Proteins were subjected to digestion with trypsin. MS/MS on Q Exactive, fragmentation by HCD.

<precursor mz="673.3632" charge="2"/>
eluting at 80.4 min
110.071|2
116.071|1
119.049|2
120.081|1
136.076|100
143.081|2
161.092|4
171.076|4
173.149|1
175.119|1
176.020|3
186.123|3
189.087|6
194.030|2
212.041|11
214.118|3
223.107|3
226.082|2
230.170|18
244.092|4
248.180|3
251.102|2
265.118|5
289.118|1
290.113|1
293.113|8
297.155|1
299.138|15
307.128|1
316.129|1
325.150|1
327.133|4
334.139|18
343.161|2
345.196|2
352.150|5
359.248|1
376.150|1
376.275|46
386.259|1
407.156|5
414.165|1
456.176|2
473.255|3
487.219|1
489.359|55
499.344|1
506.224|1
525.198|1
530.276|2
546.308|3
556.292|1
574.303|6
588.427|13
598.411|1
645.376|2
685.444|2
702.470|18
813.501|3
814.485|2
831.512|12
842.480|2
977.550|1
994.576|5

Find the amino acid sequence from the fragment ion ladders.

The precursor is at m/z 673.3632, its charge is 2+, and its neutral mass is 1344.712 Da.

Starting from water plus a proton (19.018), the y series reads from the C-terminus:
y1 376.275: +357.257 = K(+229.16)
y2 489.359: +113.084 = L/I
y3 588.427: +99.068 = V
y4 702.470: +114.043 = N
y5 831.512: +129.042 = E
y6 994.576: +163.064 = Y
Mass difference, last y ion to MH+: 351.14 = a stretch that the mass alone does not identify

Here is the b series, read from the N-terminus and starting from a proton (1.007):
b2 189.087: +188.080 = a gap that could be G + M, or S + T
b3 352.150: +163.063 = Y

Result: {188.080}YYENVLK(tmt), incomplete where a mass is shown. Leu and Ile weigh the same, so both are written L.

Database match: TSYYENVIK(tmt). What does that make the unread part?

Gap 188.080 -> TS (188.080)
Total: 1344.713 Da calculated, 1344.712 Da from the precursor.

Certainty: 99%
Fragment ions: {"immonium Y": 136.076, "y2": 489.359, "y1": 376.275, "b3-H2O": 334.139, "intact tag": 230.170, "y4": 702.470, "YY-CO internal": 299.138, "y3": 588.427, "y5": 831.512, "YE internal": 293.113, "b2": 189.087, "y6": 994.576, "YEN internal": 407.156, "b3": 352.150, "YE-CO internal": 265.118, "YY internal": 327.133, "b2-H2O": 171.076, "a2": 161.092, "EN internal": 244.092, "y5-H2O": 813.501, "SY-CO internal": 223.107, "NV-CO internal": 186.123, "NV internal": 214.118, "SY internal": 251.102, "y4-NH3": 685.444, "ENV internal": 343.161, "y5-NH3": 814.485, "EN-H2O internal": 226.082, "YYE internal": 456.176, "YENV internal": 506.224, "ENV-H2O internal": 325.150, "y6-NH3": 977.550, "y1-NH3": 359.248, "SYY internal": 414.165}